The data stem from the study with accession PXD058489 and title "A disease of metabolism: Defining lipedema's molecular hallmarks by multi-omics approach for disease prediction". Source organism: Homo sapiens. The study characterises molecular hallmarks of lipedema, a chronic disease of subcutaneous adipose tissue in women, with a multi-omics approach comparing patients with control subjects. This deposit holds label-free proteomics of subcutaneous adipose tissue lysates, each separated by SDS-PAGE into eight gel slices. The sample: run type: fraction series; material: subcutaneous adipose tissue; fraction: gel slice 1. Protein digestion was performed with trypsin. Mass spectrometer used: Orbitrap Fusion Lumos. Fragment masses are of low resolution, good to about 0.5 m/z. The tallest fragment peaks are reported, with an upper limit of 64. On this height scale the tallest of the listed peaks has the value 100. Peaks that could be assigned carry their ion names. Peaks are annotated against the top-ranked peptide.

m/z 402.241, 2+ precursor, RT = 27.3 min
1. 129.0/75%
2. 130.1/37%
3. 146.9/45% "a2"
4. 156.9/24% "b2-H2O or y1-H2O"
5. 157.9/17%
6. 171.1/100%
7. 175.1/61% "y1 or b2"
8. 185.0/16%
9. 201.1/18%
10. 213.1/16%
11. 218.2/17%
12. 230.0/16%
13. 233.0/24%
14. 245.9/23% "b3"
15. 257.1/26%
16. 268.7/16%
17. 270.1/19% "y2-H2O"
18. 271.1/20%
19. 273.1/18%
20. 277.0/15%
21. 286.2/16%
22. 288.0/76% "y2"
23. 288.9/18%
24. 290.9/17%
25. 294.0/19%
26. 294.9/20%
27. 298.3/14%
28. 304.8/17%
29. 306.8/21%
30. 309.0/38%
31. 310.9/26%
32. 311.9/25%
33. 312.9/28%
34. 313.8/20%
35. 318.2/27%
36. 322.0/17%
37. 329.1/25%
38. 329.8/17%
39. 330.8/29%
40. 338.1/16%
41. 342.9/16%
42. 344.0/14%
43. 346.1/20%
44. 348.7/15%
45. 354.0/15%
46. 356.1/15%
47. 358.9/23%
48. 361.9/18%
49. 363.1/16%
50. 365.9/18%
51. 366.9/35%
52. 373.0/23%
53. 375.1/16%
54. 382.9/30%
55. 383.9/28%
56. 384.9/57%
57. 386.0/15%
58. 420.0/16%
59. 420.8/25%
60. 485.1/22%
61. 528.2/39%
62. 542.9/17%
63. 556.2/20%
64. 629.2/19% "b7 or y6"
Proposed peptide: SSAAAKLR [fairly confident, 90%]
Modifications: none
Formula: C33H62N12O11
Matched intensity: 17%
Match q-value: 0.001
Organism: Homo sapiens
Measured neutral mass: 802.467 Da